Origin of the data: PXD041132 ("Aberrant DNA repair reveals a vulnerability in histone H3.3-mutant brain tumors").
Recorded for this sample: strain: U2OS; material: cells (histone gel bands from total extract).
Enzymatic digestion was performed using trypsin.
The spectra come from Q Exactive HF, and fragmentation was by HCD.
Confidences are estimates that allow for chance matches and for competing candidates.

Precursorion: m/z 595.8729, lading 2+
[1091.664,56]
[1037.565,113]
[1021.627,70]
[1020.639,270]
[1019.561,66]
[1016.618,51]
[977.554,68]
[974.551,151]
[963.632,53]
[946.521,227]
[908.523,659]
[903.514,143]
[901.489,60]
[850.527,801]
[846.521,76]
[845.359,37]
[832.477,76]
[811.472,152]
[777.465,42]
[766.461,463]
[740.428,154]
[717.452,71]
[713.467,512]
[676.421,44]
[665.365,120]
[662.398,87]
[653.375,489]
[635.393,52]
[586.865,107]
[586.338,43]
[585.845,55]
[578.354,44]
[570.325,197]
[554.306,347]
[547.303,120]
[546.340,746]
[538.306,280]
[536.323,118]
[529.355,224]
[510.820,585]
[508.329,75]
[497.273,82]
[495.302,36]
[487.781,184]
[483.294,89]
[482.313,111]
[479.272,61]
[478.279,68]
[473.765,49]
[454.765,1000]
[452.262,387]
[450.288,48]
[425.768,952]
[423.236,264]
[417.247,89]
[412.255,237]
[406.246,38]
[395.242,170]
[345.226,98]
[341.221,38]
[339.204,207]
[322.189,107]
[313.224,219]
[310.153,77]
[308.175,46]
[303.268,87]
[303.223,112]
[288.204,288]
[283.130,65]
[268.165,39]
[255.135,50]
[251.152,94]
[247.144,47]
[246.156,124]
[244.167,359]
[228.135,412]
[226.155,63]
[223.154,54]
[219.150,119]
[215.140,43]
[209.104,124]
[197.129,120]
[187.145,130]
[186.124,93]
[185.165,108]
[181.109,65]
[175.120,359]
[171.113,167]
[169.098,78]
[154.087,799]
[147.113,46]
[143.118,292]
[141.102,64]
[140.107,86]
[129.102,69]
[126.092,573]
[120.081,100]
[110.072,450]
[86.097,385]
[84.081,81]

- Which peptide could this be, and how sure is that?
  #1 VAGIHK[+56.0262]K[+56.0262]VAR	90%

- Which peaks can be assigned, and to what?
  - imm. L/I, 86.097
- imm. H, 110.072
- a2, 143.118
- b2, 171.113
- y1, 175.120
- b3, 228.135
- y2, 246.156
- internal GIH, 308.175
- a4, 313.224
- b4, 341.221
- y3, 345.226
- y6 2+, 425.768
- b5, 478.279
- y7 2+, 482.313
- y8 2+, 510.820
- y4, 529.355
- y9 2+, 546.340
- precursor-H2O 2+, 586.865
- b6, 662.398
- y5, 713.467
- b7, 846.521
- y6, 850.527
- b9, 1016.618
- y8, 1020.639
- y9, 1091.664